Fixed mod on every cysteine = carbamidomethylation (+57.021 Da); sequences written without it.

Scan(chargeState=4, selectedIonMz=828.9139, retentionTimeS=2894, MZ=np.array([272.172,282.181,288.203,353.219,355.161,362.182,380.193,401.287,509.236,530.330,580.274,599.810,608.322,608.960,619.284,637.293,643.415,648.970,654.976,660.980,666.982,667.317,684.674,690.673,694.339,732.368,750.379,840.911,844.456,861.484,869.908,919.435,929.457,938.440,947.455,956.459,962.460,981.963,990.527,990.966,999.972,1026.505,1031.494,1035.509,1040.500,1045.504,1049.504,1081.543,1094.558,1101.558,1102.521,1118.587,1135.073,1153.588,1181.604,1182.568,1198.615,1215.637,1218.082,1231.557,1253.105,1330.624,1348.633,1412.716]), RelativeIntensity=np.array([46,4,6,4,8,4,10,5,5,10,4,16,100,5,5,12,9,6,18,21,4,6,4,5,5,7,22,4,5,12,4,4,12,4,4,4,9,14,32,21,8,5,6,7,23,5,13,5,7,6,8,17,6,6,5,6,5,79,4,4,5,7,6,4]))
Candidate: EIHEQIPDTHLVMHGSSSVPQEW[+31.9898]LEIIR (prob. 90%)
Modifications: dioxidation on W23
Elemental formula: C145H226N40O47S
Calculated mass: 3311.6245 Da
Precursor mass error: +0.6 ppm
Matched intensity: 65%
Bonds covered: 18 of 27
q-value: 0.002
Peak identities: [(288.203, "y2"), (355.161, "int(PQE)"), (362.182, "b3-H2O"), (380.193, "b3"), (401.287, "y3"), (509.236, "b4"), (530.330, "y4"), (599.810, "y9-NH3++"), (608.322, "y9++"), (608.960, "b16+++"), (619.284, "b5-H2O"), (637.293, "b5"), (643.415, "y5"), (666.982, "b18+++"), (667.317, "b18+++ M+1"), (750.379, "b6"), (840.911, "b14++"), (844.456, "y6-NH3"), (861.484, "y6"), (947.455, "b17-H2O++"), (956.459, "b17++"), (962.460, "b8"), (990.527, "y7"), (990.966, "b18-H2O++"), (999.972, "b18++"), (1040.500, "b19-H2O++"), (1045.504, "b9-H2O"), (1049.504, "b19++"), (1101.558, "y8-NH3"), (1118.587, "y8"), (1198.615, "y9-NH3"), (1215.637, "y9"), (1412.716, "b12")]

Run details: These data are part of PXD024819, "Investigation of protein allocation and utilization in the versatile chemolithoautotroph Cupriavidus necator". Origin (species): Cupriavidus necator H16. Recorded for this sample: strain: H16 (DSM 428); genome: GCA_000009285.2; material: whole cells; setting: chemostat steady state; medium: minimal medium, ammonium limitation (fructose carbon source); dilution rate: 0.25 per hour. Proteins were cut into peptides with trypsin. Instrument: Q Exactive HF; fragmentation: HCD.